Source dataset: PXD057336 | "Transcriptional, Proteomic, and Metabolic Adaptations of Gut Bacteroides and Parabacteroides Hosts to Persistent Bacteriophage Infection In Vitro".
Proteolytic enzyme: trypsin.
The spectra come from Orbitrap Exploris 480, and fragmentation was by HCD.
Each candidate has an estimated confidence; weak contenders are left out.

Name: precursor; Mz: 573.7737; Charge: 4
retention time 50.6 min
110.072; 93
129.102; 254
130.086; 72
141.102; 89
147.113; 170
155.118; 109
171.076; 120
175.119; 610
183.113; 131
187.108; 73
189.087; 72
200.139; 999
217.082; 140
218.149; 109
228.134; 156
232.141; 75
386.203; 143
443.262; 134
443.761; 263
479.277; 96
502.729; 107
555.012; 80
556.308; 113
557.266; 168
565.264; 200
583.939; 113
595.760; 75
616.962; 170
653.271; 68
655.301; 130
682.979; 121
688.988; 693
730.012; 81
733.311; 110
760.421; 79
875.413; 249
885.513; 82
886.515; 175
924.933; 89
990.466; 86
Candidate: NITDVGHLEHDADDGEDKIAK
Confidence: fairly confident, 90%
Modifications: none
Elemental formula: C95H150N28O38
Theoretical neutral mass: 2291.0666 Da
Mass error: -0.4 ppm
Share of listed intensity explained: 53%
Bond coverage: 8 of 20
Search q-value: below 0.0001
Precursor neutral mass: 2291.066 Da
Stretches of unproven order: N1-I2, G6-A12, G15-I19
Identified fragments: a_2 200.14; y_19+++ 688.99; y_1-H2O 129.10; y_16++ 875.41; y_1 147.11; y_17+++ 616.96; b_2 228.13; int TD 217.08; y_18+++ 655.30; y_16+++ 583.94; y_2 218.15; imm. H 110.07; y_17++ 924.93; y_9 990.47; y_7 760.42; int TD-CO 189.09; y_1-NH3 130.09